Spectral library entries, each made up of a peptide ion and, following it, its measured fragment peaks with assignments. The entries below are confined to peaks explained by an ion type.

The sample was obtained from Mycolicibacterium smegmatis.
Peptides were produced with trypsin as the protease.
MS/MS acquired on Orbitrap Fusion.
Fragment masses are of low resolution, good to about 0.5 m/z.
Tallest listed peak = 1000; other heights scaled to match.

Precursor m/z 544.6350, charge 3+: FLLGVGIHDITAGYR
BEGIN PEAKS
120.2 | 661 imm(F)
175.2 | 344 y1
233.2 | 917 a2
261.2 | 352 b2
284.2 | 190 y5++
466.2 | 101 y4
466.9 | 1000 y8++
523.3 | 151 y9++
552.0 | 282 y10++
629.9 | 275 y12++
680.4 | 517 y6
681.4 | 140 y6 M+1
686.8 | 363 y13++
795.5 | 457 y7
796.5 | 251 y7 M+1
932.5 | 567 y8
933.4 | 300 y8 M+1
1102.6 | 143 y10
1103.8 | 90 y10 M+1
END PEAKS
Conf.: very strong

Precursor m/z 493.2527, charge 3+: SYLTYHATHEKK
BEGIN PEAKS
129.1 | 123 y1-H2O
136.1 | 335 imm(Y)
147.0 | 114 y1
223.1 | 1000 a2
251.2 | 125 b2
258.2 | 37 y2-NH3
275.2 | 97 y2
386.3 | 46 y3-H2O
404.2 | 41 y3
425.9 | 169 y7++
507.5 | 83 y8++
541.4 | 97 y4
614.5 | 172 y10++
642.3 | 64 y5
643.4 | 22 y5 M+1
713.4 | 96 y6
714.4 | 40 y6 M+1
850.5 | 104 y7
851.5 | 43 y7 M+1
1013.6 | 24 y8
END PEAKS
Conf.: very strong

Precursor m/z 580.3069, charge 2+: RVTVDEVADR
BEGIN PEAKS
129.1 | 161 a1
157.1 | 175 y1-H2O
175.1 | 601 y1
272.1 | 354 y2-H2O
456.3 | 38 b4
571.6 | 1000 prec-H2O++
589.3 | 246 y5
590.3 | 72 y5 M+1
700.4 | 140 b6
782.5 | 40 b7-NH3
799.4 | 139 b7
870.5 | 79 b8
887.5 | 192 y8-NH3
888.5 | 136 y8-NH3 M+1
904.5 | 103 y8
905.3 | 66 y8 M+1
968.6 | 44 b9-NH3
985.5 | 271 b9
986.4 | 61 b9 M+1
1003.6 | 116 y9
1004.5 | 63 y9 M+1
END PEAKS
Conf.: very strong